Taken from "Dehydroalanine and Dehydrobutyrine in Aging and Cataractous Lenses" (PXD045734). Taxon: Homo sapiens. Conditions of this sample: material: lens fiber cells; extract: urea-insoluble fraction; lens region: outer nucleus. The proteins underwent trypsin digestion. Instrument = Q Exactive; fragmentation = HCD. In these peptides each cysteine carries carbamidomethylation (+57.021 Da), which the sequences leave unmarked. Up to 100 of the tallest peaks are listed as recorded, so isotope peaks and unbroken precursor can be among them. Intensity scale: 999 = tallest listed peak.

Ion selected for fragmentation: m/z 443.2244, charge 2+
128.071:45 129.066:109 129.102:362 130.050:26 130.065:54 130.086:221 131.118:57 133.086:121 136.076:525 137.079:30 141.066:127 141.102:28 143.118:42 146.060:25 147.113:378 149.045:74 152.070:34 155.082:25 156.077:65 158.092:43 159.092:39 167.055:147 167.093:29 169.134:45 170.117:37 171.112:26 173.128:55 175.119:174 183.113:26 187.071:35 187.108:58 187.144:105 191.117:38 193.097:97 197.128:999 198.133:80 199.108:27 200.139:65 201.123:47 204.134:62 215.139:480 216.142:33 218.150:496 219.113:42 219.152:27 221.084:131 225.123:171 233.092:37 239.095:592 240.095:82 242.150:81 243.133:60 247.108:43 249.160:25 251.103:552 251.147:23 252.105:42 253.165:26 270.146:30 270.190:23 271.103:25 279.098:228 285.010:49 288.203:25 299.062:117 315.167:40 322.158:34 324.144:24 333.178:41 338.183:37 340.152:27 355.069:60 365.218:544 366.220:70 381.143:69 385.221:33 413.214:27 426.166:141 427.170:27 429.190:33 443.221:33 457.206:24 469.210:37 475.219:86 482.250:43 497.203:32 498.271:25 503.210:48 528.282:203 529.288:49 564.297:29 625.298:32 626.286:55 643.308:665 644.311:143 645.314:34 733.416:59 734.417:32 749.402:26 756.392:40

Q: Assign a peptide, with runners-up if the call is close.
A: ELDYFAK
Posterior probability: 99%
Could also be: none

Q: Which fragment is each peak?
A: 129.10 (y(1)-H2O), 130.09 (y(1)-NH3), 136.08 (imm(Y)), 137.08 (imm(Y) M+1), 147.11 (y(1)), 200.14 (y(2)-H2O), 201.12 (y(2)-NH3), 215.14 (a(2)), 216.14 (a(2) M+1), 218.15 (y(2)), 219.15 (y(2) M+1), 225.12 (b(2)-H2O), 243.13 (b(2)), 322.16 (y(5)²⁺), 340.15 (b(3)-H2O), 365.22 (y(3)), 366.22 (y(3) M+1), 426.17 (internal DYF), 427.17 (internal DYF M+1), 443.22 (parent²⁺), 497.20 (internal DYFA), 503.21 (b(4)-H2O), 528.28 (y(4)), 529.29 (y(4) M+1), 625.30 (y(5)-H2O), 626.29 (y(5)-NH3), 643.31 (y(5)), 644.31 (y(5) M+1), 645.31 (y(5) M+2), 756.39 (y(6))

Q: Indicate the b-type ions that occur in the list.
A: b2.

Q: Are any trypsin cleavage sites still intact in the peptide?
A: There are none.